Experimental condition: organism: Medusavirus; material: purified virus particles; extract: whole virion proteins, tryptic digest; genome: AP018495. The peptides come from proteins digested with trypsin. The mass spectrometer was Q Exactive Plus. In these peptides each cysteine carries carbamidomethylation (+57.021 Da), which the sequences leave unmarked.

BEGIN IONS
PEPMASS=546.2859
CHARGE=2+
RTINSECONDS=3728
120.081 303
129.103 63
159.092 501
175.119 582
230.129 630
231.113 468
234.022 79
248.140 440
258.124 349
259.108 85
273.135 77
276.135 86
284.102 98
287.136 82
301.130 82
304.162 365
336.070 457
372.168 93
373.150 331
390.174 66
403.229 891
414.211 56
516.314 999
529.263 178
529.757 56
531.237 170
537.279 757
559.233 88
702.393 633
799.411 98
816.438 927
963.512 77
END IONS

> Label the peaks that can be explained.
175.119 y1 +R
304.162 y2 +E
403.229 y3 +V
516.314 y4 +L
702.393 y5 +W
816.438 y6 +N
963.512 y7 +F
276.135 b2 +QF
390.174 b3 +N
287.136 y2-NH3
799.411 y6-NH3
258.124 b2-H2O
259.108 b2-NH3
372.168 b3-H2O
373.150 b3-NH3
559.233 b4-NH3
248.140 a2
537.279 prec-H2O++
273.135 internal-NW-CO
301.130 internal-NW
414.211 internal-NWL
120.081 imm. F
159.092 imm. W

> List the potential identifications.
QFNWLVER
Probability: 99%